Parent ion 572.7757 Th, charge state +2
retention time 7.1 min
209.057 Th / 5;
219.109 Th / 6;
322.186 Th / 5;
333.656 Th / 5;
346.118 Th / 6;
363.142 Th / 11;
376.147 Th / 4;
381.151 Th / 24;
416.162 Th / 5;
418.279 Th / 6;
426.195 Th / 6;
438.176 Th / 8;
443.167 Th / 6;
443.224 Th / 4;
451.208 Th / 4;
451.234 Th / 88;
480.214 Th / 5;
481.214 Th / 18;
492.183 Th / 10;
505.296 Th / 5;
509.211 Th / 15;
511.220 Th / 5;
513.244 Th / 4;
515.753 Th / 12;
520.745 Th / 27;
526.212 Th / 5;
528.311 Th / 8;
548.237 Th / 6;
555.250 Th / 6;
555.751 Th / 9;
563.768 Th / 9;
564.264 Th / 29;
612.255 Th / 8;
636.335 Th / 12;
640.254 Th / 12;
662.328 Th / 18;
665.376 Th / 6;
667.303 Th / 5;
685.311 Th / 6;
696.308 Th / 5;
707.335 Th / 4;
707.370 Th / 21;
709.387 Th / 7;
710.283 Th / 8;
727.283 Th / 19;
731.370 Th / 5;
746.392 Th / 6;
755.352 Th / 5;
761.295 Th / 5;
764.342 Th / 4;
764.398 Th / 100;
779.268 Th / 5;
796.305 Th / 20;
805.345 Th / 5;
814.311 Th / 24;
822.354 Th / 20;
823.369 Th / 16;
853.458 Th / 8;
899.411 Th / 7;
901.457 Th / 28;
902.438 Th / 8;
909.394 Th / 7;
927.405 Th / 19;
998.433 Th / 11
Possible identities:
1. NEHGAMSTVAK, very high, 99%
Elemental formula: C46H77N15O17S
Theoretical neutral mass: 1143.5343 Da
Precursor error: +2.3 ppm
Cleavages seen: 9 of 10
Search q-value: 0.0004
Precursor neutral mass: 1143.537 Da
Peak identities: [(363.142, "b3-H2O"), (381.151, "b3"), (438.176, "b4"), (451.234, "y9 2+"), (481.214, "a5"), (492.183, "b5-NH3"), (505.296, "y5"), (509.211, "b5"), (515.753, "y10 2+"), (563.768, "precursor-H2O 2+"), (564.264, "precursor-NH3 2+"), (612.255, "a6"), (636.335, "y6"), (640.254, "b6"), (707.370, "y7"), (727.283, "b7"), (746.392, "y8-H2O"), (764.398, "y8"), (901.457, "y9"), (909.394, "b9-H2O"), (927.405, "b9"), (998.433, "b10")]

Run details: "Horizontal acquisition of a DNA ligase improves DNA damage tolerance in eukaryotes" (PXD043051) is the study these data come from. Origin (species): Adineta vaga. The sample: material: whole animal soluble protein extract. Peptides were produced with trypsin as the protease. Acquired on timsTOF Pro.